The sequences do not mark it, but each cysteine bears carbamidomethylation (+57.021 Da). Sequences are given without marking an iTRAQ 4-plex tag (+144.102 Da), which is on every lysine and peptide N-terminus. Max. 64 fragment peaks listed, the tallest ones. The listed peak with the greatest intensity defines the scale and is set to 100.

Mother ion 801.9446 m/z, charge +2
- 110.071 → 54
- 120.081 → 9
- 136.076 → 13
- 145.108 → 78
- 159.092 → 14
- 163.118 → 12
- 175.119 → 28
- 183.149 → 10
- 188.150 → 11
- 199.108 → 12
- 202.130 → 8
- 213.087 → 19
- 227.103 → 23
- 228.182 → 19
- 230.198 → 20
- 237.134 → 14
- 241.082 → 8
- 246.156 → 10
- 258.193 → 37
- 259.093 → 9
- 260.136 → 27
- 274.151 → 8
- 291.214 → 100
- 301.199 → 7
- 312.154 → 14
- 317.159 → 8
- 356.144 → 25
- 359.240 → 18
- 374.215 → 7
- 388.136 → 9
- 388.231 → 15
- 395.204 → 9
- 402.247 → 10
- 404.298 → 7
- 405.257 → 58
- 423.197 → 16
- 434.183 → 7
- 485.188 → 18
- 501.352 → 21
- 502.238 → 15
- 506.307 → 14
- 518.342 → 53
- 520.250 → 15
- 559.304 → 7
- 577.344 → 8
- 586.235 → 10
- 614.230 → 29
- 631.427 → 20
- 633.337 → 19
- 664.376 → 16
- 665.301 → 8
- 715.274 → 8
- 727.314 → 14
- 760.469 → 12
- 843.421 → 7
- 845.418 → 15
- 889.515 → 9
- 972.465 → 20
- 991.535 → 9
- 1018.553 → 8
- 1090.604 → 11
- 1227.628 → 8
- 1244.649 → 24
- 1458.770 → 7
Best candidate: LTPEEEEILNK
Estimated confidence: almost certain
Formula: C65[13C]6H119N15[15N]2O24
Mass error: -0.6 ppm
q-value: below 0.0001
From protein: Small ribosomal subunit protein eS8 (Rps8, P62242)
Protein's organism: Mus musculus
Order not shown by the fragments: P3-E4
Peak labels:
145.108,cleaved tag
230.198,a1+
258.193,b1+
291.214,y1+
356.144,int. PEE
359.240,b2+
388.136,int. EEE
388.231,y2-NH3+
405.257,y2+
485.188,int. PEEE
518.342,y3+
614.230,int. PEEEE
631.427,y4+
727.314,int. PEEEEI
760.469,y5+
843.421,b6+
889.515,y6+
972.465,b7+
1018.553,y7+
1227.628,y9-NH3+
1244.649,y9+

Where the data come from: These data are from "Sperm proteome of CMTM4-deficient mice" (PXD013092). organism=Mus musculus. Recorded for this sample: material: sperm; itraq mix: Cmtm4 knockout and wild type. The proteins underwent trypsin digestion. Note that the instrument was Q Exactive.